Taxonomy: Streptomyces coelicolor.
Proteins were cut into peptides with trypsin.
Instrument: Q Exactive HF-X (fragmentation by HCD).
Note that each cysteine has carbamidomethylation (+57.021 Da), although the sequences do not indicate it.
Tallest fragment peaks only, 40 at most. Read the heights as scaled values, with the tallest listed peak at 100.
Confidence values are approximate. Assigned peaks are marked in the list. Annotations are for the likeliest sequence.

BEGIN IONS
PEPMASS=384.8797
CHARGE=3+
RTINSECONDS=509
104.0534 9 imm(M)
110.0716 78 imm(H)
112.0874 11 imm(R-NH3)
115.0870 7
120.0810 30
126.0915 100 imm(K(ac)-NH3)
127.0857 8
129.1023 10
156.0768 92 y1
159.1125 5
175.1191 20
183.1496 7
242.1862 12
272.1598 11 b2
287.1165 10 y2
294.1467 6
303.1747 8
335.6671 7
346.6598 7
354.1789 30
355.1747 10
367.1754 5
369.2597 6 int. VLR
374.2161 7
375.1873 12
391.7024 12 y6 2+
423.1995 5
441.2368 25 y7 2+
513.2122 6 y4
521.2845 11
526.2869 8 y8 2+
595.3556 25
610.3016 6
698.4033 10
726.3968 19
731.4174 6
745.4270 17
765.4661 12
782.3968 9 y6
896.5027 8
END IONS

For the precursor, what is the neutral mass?
The value is 1151.617 Da, the product of (m/z − 1.00728) and 3.

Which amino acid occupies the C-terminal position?
Residue: histidine (H).

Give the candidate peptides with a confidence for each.
TK[+42.0106]VLRPEMH (99%)

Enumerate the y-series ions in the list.
y1, y2, y4, y6, y7 and y8.

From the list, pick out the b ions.
b2.

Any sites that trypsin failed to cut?
No site was missed.

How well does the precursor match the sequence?
m/z calculated: 384.8780. Resulting error: +4.5 ppm.